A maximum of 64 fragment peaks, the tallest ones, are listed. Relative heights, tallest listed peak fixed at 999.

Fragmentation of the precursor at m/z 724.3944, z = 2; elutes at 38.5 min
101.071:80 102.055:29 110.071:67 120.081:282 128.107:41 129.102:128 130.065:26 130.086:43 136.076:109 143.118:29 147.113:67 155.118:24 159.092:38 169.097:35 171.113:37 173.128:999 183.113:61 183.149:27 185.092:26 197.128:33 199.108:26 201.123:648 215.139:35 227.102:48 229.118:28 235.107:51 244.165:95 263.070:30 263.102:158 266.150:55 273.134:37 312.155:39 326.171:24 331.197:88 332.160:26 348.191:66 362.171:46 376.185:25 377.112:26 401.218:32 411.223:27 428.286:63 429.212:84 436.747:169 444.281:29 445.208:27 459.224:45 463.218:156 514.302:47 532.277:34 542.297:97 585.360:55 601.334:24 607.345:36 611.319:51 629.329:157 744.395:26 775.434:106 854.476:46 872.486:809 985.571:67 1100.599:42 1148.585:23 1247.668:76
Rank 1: TVFDIPPAYLSPK
How sure: very strong
Calculated mass: 1446.7759 Da
Matched intensity: 82%
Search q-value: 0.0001
Species: Acetivibrio thermocellus
Observed mass: 1446.774 Da
Labelled peaks: 147.11 -> y1, 244.17 -> y2, 331.20 -> y3, 444.28 -> y4, 607.35 -> y5, 775.43 -> y7, 872.49 -> y8, 436.75 -> y8++, 985.57 -> y9, 1100.60 -> y10, 1247.67 -> y11, 201.12 -> b2, 348.19 -> b3, 463.22 -> b4, 129.10 -> y1-H2O, 130.09 -> y1-NH3, 854.48 -> y8-H2O, 183.11 -> b2-H2O, 445.21 -> b4-H2O, 173.13 -> a2, 169.10 -> internal PA, 185.09 -> internal SP, 229.12 -> internal DI, 235.11 -> internal AY, 263.10 -> internal FD, 266.15 -> internal PPA, 326.17 -> internal DIP, 332.16 -> internal PAY, 362.17 -> internal VFD, 376.19 -> internal FDI, 429.21 -> internal PPAY, 532.28 -> internal PAYLS, 542.30 -> internal PPAYL, 629.33 -> internal PPAYLS, 120.08 -> F immonium, 136.08 -> Y immonium

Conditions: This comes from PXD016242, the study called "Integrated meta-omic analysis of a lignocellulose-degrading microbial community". The sample was digested using trypsin. MS instrument: Q Exactive | fragmentation: HCD.